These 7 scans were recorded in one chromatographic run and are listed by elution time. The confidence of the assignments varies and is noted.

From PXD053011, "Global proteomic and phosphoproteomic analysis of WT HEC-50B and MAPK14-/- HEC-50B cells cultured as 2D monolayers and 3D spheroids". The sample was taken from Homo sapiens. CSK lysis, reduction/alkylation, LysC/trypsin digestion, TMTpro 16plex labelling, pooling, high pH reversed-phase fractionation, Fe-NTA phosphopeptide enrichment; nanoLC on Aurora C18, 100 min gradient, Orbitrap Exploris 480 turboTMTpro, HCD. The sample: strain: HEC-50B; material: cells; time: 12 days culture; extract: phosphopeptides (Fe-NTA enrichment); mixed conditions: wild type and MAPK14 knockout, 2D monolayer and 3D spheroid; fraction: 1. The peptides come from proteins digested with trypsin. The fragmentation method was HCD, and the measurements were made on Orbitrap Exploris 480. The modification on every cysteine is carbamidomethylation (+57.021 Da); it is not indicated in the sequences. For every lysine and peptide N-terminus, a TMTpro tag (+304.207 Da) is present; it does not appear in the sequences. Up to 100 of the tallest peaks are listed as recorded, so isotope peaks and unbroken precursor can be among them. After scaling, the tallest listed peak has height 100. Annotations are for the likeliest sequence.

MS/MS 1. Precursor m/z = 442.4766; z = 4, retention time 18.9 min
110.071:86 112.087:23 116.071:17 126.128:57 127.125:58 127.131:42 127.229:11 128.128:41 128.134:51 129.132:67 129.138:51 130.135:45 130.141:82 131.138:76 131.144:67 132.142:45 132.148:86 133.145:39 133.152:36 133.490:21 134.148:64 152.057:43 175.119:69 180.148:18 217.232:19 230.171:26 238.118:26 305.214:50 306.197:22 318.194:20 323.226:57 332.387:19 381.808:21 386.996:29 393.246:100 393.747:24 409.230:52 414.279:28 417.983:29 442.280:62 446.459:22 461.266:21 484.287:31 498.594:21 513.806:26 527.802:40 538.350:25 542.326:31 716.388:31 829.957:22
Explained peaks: none made
Peptide call: no peptide assigned
Precursor neutral mass: 1765.877 Da

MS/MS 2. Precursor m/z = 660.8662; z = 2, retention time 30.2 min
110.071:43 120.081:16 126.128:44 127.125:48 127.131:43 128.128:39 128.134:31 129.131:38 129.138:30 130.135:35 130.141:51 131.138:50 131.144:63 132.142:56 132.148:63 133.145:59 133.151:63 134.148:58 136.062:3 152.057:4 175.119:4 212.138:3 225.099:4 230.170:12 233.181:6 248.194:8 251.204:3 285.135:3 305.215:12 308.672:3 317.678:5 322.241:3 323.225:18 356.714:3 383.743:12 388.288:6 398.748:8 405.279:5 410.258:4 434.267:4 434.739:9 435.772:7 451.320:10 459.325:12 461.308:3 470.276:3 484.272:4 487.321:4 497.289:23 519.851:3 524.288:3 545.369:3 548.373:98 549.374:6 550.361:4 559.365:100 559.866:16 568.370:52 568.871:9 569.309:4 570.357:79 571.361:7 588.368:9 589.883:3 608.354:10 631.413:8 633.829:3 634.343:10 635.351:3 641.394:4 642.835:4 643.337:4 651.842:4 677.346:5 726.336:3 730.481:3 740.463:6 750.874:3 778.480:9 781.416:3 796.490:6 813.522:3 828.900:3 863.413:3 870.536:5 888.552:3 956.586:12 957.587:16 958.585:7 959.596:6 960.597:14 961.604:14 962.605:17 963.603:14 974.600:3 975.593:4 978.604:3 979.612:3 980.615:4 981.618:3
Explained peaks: none made
Peptide call: no peptide assigned
Precursor neutral mass: 1319.718 Da

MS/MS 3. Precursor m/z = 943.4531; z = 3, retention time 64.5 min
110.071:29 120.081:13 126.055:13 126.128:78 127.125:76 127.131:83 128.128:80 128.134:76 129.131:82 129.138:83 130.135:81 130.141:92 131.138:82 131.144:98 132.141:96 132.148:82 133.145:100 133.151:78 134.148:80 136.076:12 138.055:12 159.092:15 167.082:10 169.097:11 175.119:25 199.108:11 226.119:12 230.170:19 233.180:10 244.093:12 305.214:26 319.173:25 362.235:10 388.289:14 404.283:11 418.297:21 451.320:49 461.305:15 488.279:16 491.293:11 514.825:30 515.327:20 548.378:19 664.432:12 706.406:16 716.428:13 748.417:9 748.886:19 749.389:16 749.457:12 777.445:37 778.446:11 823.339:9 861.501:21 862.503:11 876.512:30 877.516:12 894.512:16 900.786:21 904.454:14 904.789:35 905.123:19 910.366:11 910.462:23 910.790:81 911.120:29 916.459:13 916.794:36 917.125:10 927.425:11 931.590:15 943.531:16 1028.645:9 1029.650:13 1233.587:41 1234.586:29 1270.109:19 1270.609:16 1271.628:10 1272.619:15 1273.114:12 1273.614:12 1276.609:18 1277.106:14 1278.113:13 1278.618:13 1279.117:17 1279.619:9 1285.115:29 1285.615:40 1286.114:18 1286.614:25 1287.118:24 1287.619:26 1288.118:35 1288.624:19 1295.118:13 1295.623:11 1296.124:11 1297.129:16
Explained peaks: none made
Peptide call: unassigned
Precursor neutral mass: 2827.337 Da

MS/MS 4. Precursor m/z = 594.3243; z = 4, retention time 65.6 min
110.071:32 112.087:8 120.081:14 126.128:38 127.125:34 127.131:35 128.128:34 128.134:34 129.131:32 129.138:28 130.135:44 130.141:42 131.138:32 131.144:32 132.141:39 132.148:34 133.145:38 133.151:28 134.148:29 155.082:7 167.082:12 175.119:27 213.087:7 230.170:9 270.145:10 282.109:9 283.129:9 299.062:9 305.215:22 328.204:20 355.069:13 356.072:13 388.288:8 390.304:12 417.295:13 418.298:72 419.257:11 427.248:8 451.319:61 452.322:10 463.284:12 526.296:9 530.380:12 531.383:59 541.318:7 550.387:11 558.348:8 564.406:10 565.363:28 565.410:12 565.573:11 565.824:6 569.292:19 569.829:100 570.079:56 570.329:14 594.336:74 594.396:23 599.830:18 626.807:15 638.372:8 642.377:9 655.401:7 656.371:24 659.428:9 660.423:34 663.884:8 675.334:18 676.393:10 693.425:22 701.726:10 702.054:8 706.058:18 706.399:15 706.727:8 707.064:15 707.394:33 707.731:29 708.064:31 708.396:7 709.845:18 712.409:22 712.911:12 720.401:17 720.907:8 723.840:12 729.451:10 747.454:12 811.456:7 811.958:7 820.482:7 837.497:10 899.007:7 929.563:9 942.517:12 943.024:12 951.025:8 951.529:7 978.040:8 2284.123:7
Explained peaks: 175.119 is y1, 558.348 is y5, 655.401 is y6, 328.204 is y6^2+, 463.284 is b2, 427.248 is b5^2+, 526.296 is b7^2+, 599.830 is b8^2+, 656.371 is b9^2+, 720.401 is b10^2+, 541.318 is y5-NH3, 638.372 is y6-NH3, 837.497 is y8-H3PO4, 419.257 is y8-H3PO4^2+, 663.884 is y12-H3PO4^2+, 712.409 is y13-H3PO4^2+, 951.025 is y17-H3PO4^2+, 811.456 is b12-H3PO4^2+, 569.829 is parent-H3PO4^4+, 112.087 is R-NH3 immonium, 120.081 is F immonium, 305.215 is tag ion, 126.128 is tag reporter, 127.125 is tag reporter, 127.131 is tag reporter, 128.128 is tag reporter, 128.134 is tag reporter, 129.131 is tag reporter, 129.138 is tag reporter, 130.135 is tag reporter, 130.141 is tag reporter, 131.138 is tag reporter, 131.144 is tag reporter, 132.141 is tag reporter, 132.148 is tag reporter, 133.145 is tag reporter, 133.151 is tag reporter, 134.148 is tag reporter, 570.079 is parent-H3PO4^4+ 13C, 570.329 is parent-H3PO4^4+ 13C2, 712.911 is y13-H3PO4^2+ 13C, 720.907 is b10^2+ 13C, 811.958 is b12-H3PO4^2+ 13C, 951.529 is y17-H3PO4^2+ 13C
Peptide call: ASFSRPTFLQLS[Phospho]PGGLRR, secure
Mods: phosphorylation on S12 | Chemical formula: C97[13C]7H170N29[15N]2O30P | Monoisotopic mass: 2373.2643 Da | Cleavages seen: 9 of 17 | Taxon: Homo sapiens | Precursor neutral mass: 2373.268 Da

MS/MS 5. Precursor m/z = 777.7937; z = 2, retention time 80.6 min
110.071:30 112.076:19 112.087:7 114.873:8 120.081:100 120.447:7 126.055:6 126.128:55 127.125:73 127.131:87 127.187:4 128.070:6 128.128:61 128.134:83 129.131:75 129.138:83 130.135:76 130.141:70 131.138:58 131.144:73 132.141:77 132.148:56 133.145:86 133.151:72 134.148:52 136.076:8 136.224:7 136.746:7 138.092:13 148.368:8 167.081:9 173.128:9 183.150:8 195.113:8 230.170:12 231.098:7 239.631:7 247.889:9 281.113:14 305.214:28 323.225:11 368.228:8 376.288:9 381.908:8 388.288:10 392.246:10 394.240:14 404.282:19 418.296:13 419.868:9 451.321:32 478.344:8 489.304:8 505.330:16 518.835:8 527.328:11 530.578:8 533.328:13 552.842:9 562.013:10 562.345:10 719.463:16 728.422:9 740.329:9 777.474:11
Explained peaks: none made
Peptide call: unknown
Precursor neutral mass: 1553.573 Da

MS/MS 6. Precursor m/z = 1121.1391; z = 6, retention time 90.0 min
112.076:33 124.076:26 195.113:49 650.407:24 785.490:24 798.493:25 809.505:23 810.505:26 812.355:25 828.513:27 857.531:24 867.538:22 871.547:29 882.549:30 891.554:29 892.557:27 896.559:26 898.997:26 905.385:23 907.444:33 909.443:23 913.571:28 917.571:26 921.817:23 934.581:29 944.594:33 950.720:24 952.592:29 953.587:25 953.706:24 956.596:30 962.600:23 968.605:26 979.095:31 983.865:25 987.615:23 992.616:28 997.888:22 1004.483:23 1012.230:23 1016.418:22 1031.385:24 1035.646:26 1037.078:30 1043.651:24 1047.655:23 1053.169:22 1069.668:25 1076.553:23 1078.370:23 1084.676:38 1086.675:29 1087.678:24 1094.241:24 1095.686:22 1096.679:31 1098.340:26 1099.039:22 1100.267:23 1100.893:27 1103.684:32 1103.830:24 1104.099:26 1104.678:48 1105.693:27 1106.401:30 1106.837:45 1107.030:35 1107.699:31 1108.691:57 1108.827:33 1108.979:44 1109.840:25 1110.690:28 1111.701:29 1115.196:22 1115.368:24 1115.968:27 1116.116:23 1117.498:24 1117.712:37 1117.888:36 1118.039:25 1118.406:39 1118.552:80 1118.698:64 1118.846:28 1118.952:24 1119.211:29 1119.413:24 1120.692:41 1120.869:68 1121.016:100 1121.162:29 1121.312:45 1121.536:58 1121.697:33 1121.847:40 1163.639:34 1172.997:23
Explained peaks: none made
Peptide call: unassigned
Precursor neutral mass: 6720.791 Da

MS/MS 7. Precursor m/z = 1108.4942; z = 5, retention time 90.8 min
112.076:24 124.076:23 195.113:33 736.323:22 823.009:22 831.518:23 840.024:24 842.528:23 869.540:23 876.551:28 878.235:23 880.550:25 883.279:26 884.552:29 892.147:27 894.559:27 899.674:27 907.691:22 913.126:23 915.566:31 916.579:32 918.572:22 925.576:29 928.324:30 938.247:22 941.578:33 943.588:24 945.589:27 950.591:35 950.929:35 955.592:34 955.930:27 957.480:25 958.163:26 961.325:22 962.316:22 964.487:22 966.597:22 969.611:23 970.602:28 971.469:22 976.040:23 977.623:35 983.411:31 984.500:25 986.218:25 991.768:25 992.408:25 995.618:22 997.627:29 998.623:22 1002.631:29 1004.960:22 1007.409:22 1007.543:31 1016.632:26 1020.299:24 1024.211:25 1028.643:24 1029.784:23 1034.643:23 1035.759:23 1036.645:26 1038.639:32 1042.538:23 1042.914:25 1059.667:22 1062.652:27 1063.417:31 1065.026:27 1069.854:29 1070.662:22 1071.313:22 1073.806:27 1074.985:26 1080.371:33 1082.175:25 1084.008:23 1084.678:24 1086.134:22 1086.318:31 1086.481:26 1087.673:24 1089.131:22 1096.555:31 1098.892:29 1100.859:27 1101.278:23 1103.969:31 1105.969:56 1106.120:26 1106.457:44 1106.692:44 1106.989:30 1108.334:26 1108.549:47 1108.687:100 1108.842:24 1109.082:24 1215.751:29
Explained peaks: none made
Peptide call: none found
Precursor neutral mass: 5537.435 Da